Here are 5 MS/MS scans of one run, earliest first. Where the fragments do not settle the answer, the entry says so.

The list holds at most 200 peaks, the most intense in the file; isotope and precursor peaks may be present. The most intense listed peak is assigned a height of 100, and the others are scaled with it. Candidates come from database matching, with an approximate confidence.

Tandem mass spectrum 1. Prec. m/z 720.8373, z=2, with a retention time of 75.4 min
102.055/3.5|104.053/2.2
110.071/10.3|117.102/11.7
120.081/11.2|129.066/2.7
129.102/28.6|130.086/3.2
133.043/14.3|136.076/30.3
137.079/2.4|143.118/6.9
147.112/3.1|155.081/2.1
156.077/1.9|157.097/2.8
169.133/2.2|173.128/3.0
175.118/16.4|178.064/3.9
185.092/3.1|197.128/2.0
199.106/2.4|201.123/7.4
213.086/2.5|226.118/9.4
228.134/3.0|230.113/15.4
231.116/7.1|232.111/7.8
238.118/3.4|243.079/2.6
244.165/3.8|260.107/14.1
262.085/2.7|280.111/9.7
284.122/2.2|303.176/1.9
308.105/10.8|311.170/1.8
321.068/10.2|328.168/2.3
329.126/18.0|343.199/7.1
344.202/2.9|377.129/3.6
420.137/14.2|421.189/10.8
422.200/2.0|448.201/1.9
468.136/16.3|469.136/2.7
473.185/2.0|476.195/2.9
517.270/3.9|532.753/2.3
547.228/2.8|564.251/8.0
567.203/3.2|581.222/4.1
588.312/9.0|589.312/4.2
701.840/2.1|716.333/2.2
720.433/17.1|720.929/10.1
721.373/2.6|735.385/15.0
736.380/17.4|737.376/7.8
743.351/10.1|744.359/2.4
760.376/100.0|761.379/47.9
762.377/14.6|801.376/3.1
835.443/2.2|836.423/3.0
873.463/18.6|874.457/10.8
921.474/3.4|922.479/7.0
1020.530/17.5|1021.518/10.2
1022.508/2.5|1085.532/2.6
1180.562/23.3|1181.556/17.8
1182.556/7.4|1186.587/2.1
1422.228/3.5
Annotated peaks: y1 +R at 175.118, y2 +Q at 303.176, y4 +TC(cam) at 564.251, y6 +PV at 760.376, y7 +L at 873.463, y8 +F at 1020.530, y9 +C(cam) at 1180.562, b2 +VC(cam) at 260.107, b3 +C(cam) at 420.137, b4 +F at 567.203, y4-NH3 at 547.228, y6-NH3 at 743.351, a2 at 232.111, int. C(cam)FL at 421.189, int. C(cam)C(cam)F at 468.136, int. C(cam)C(cam)FL at 581.222, immonium F at 120.081, immonium C(cam) at 133.043, int. C(cam)C(cam)F+i at 469.136, y6-NH3+i at 744.359, y6+i at 761.379, y6+2i at 762.377, y9+i at 1181.556, y9+2i at 1182.556
Call: VC(cam)C(cam)FLPVTC(cam)QR with an M+1 precursor, 99%
Chemical formula: C60H98N18O17S3; Explained intensity: 49%; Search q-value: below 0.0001; Stretches of unproven order: V1-C2, P6-V7, T8-C9

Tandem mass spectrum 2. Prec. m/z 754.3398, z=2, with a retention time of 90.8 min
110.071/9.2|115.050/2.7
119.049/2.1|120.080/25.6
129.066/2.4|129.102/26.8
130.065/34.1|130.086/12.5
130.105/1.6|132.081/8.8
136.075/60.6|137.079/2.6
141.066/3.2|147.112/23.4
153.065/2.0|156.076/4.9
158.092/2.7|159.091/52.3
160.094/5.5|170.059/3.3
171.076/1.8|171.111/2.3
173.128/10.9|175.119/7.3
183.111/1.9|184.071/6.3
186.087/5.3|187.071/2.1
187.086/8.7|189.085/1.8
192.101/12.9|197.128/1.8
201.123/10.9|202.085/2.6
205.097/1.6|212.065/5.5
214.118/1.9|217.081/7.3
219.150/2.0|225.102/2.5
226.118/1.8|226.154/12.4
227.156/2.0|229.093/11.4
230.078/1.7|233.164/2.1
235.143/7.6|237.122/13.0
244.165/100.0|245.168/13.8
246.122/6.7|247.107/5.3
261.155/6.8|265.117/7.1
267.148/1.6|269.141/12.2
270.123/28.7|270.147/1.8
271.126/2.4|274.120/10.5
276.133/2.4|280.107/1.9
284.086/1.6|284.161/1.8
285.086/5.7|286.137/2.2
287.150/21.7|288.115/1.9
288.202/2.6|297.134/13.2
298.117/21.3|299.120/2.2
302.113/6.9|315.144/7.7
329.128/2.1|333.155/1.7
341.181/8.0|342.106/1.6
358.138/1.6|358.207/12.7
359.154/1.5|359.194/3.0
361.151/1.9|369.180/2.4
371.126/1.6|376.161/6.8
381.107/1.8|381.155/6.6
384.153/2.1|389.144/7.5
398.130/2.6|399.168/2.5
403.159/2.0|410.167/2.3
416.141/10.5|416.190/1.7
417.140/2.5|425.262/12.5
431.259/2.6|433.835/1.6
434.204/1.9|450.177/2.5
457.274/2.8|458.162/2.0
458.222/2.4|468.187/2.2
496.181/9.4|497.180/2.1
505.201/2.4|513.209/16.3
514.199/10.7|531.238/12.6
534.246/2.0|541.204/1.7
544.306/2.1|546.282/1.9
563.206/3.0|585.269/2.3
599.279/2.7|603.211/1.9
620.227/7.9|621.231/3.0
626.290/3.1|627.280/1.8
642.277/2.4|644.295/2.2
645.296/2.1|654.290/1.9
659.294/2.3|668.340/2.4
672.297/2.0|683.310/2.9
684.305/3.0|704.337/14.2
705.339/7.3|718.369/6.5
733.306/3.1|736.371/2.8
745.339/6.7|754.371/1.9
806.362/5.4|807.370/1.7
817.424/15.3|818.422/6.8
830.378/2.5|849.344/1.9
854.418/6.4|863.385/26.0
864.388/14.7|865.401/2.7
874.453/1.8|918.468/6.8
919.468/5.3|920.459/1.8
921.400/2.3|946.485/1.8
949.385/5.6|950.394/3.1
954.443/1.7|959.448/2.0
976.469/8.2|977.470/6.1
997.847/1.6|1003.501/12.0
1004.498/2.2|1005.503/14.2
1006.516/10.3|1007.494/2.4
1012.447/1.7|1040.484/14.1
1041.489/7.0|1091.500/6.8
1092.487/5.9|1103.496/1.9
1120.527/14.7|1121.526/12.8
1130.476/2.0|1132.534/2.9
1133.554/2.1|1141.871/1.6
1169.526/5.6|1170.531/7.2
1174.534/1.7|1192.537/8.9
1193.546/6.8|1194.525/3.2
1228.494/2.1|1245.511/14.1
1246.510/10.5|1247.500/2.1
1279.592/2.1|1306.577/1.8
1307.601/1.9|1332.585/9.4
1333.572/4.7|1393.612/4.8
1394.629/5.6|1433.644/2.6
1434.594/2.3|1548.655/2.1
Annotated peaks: y1 +K at 147.112, y2 +P at 244.165, y3 +D at 359.194, y5 +GD at 531.238, y6 +Q at 659.294, y7 +F at 806.362, y8 +G at 863.385, y9 +I at 976.469, y10 +D at 1091.500, y11 +T at 1192.537, b2 +QW at 315.144, b3 +T at 416.190, b5 +DI at 644.295, y1-H2O at 129.102, y1-NH3 at 130.086, y2-H2O at 226.154, y3-H2O at 341.181, y6-NH3 at 642.277, y9-NH3 at 959.448, y11-H2O at 1174.534, b2-H2O at 297.134, b2-NH3 at 298.117, b3-NH3 at 399.168, b4-H2O at 513.209, b4-NH3 at 514.199, b5-H2O at 626.290, b5-NH3 at 627.280, b6-H2O at 683.310, b6-NH3 at 684.305, b7-H2O at 830.378, b10-H2O at 1130.476, b11-H2O at 1245.511, a2 at 287.150, parent-NH3²⁺ at 745.339, int. DIG at 286.137, int. GFQ at 333.155, int. WTD at 403.159, int. QGDD at 416.141, immonium F at 120.080, immonium W at 159.091, y1-H2O+i at 130.105, immonium W+i at 160.094, y2-H2O+i at 227.156, y2+i at 245.168, b2-NH3+i at 299.120, int. QGDD+i at 417.140, b5+i at 645.296, y7+i at 807.370, y8+i at 864.388, y9+i at 977.470, y11+i at 1193.546, b11-H2O+i at 1246.510
Call: QWTDIGFQGDDPK with an M+1 precursor, 90%
Chemical formula: C67H95N17O23; Explained intensity: 42%; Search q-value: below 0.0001; Species: Mytilus edulis; Stretches of unproven order: Q1-W2, G9-D10

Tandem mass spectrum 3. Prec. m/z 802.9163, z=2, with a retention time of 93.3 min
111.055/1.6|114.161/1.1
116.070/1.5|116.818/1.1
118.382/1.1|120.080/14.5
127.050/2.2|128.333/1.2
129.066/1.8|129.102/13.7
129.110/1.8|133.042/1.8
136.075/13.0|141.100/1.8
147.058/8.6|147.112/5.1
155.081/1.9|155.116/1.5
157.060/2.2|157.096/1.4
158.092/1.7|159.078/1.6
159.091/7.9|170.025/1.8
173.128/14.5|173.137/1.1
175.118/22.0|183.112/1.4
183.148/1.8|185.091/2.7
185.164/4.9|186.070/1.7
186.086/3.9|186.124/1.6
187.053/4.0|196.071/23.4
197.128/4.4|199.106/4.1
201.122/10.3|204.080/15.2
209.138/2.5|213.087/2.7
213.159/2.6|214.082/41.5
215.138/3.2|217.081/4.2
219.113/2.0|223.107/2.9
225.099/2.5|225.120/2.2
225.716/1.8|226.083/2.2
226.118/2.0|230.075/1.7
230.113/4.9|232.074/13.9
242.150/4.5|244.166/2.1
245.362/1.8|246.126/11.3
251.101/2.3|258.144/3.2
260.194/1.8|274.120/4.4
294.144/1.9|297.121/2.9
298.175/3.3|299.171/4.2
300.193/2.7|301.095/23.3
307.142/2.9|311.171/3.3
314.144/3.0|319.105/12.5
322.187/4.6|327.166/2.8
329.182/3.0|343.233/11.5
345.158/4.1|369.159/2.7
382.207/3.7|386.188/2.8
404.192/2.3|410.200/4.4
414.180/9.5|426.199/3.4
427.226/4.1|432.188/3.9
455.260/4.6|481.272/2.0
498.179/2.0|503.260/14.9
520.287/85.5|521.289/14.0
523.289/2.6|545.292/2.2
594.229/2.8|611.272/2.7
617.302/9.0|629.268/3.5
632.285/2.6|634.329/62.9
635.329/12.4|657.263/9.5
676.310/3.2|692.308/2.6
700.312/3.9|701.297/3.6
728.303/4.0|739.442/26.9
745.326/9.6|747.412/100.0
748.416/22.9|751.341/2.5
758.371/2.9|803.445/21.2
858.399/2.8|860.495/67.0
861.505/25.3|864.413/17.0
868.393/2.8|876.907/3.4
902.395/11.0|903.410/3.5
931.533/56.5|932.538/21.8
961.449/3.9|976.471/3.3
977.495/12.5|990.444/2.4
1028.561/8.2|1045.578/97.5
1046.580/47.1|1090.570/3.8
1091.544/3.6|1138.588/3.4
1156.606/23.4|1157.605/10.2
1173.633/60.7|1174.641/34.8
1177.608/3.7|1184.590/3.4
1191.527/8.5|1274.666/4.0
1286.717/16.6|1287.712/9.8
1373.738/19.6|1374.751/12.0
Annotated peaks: y1 +R at 175.118, y2 +F at 322.187, y4 +PT at 520.287, y5 +N at 634.329, y6 +L at 747.412, y7 +I at 860.495, y8 +A at 931.533, y9 +N at 1045.578, y9²⁺ at 523.289, y10 +Q at 1173.633, y11 +L at 1286.717, y12 +S at 1373.738, b2 +GC(pam) at 232.074, b3 +S at 319.105, b4 +L at 432.188, b7 +QNA at 745.326, y1-NH3 at 158.092, y4-NH3 at 503.260, y5-NH3 at 617.302, y10-NH3 at 1156.606, b3-H2O at 301.095, b4-H2O at 414.180, b6-NH3 at 657.263, b7-NH3 at 728.303, a2 at 204.080, a4 at 404.192, int. SL-CO at 173.128, int. SL-H2O at 183.112, int. NA at 186.086, int. PT at 199.106, int. SL at 201.122, int. LQ at 242.150, int. NAI at 299.171, int. SLQ-H2O at 311.171, int. QNA at 314.144, int. SLQ at 329.182, int. LQNA at 427.226, immonium F at 120.080, y4+i at 521.289, y5+i at 635.329, y6+i at 748.416, y7+i at 861.505, y8+i at 932.538, y9+i at 1046.580, y10-NH3+i at 1157.605, y10+i at 1174.641, y11+i at 1287.712, y12+i at 1374.751
Call: GC(pam)SLQNAILNPTFR, 75%; or another sequence or form, 25%

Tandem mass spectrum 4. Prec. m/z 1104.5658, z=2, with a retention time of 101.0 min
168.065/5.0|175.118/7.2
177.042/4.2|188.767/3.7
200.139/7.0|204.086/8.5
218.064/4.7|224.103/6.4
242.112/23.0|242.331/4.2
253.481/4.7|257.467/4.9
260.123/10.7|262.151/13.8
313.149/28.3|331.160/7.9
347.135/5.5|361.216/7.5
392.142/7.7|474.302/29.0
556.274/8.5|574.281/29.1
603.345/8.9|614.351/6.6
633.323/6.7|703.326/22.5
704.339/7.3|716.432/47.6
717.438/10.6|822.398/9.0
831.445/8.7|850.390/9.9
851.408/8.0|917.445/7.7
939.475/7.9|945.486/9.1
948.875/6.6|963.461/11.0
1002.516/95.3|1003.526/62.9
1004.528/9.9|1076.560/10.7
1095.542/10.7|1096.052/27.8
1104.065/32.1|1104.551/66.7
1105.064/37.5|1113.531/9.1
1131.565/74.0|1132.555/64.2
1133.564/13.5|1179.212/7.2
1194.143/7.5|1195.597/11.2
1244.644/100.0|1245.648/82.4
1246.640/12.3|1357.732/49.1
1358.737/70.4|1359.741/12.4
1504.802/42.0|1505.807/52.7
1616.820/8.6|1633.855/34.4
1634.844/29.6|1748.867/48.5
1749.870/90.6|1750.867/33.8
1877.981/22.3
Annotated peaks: y1 +R at 175.118, y2 +S at 262.151, y3 +V at 361.216, y4 +L at 474.302, y5 +E at 603.345, y6 +I at 716.432, y7 +D at 831.445, y8 +N at 945.486, y9 +G at 1002.516, y10 +E at 1131.565, y11 +L at 1244.644, y12 +L at 1357.732, y13 +F at 1504.802, y14 +E at 1633.855, y15 +D at 1748.867, b3 +AST at 260.123, b4 +A at 331.160, b6 +KD at 574.281, b7 +E at 703.326, b8 +F at 850.390, b9 +L at 963.461, b10 +L at 1076.560, y14-NH3 at 1616.820, b3-H2O at 242.112, b4-H2O at 313.149, b6-H2O at 556.274, a8 at 822.398, parent-NH3²⁺ at 1095.542, parent²⁺ at 1104.065, int. AK at 200.139, int. DEF at 392.142, y6+i at 717.438, y9+i at 1003.526, y9+2i at 1004.528, parent-NH3²⁺+i at 1096.052, y11+i at 1245.648, y12+i at 1358.737, y12+2i at 1359.741, y13+i at 1505.807, y14+i at 1634.844, y15+i at 1749.870, y15+2i at 1750.867
Call: ASTAKDEFLLEGNDIELVSR with an M+1 precursor, 99%
Chemical formula: C95H155N25O35; Explained intensity: 79%; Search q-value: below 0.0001; Species: Mytilus edulis; Stretches of unproven order: A1-T3

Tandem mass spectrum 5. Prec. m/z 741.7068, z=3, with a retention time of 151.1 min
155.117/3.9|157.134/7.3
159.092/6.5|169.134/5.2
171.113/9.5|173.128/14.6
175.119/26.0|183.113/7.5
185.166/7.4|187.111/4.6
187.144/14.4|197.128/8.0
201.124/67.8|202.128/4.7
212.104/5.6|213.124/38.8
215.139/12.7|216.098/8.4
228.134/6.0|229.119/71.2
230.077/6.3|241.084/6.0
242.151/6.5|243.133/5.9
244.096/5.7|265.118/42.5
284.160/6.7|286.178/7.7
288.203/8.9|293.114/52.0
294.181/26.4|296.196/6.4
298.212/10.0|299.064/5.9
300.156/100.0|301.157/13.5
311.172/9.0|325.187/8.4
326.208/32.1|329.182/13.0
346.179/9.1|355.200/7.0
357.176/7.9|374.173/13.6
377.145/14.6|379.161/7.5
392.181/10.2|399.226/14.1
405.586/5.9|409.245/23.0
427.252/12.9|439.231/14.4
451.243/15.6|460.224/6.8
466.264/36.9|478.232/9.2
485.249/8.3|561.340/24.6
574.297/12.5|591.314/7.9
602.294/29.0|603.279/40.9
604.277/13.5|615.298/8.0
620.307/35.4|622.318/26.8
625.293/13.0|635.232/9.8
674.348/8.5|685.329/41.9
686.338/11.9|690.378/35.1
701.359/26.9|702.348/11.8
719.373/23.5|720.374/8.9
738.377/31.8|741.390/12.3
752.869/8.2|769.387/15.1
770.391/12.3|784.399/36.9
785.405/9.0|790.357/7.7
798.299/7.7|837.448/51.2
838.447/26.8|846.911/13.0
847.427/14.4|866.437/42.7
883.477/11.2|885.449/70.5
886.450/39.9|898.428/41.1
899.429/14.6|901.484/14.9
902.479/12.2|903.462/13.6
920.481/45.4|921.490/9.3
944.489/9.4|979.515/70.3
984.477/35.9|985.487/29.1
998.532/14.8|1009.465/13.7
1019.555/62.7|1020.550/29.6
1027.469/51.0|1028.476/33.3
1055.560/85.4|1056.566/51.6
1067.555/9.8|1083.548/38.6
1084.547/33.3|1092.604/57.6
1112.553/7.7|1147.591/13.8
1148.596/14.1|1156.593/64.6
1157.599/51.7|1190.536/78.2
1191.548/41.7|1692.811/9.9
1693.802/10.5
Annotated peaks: y2 +FK at 294.181, y3²⁺ +V at 197.128, y5 +ND at 622.318, y6 +F at 769.387, y7 +E at 898.428, y8 +E at 1027.469, y9 +Y at 1190.536, b2 +QL at 242.151, b3 +S at 329.182, b5 +QY at 620.307, b6 +V at 719.373, y8-H2O at 1009.465, b3-H2O at 311.172, b4-H2O at 439.231, b5-H2O at 602.294, b5-NH3 at 603.279, b6-H2O at 701.359, b6-NH3 at 702.348, b8-H2O at 901.484, int. FND at 377.145, int. SQY at 379.161, int. SQYV at 478.232, b6+i at 720.374, y6+i at 770.391, y7+i at 899.429, y8+i at 1028.476, y9+i at 1191.548
Call: QLSQYVVTIYEEFNDVFK with an M+1 precursor, 99%
Chemical formula: C104H152N22O32; Explained intensity: 23%; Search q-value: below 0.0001; Species: Mytilus edulis; Stretches of unproven order: Q1-L2, Q4-Y5, V7-I9, N14-D15, F17-K18

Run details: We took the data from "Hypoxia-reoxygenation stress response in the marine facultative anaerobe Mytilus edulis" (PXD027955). The material is from Mytilus edulis. Sample details: material: digestive gland mitochondria; extract: phosphoprotein enrichment; treatment: hypoxia-reoxygenation (10 min anoxia, 15 min reoxygenation). The protease here was trypsin. The mass spectrometer was Q Exactive.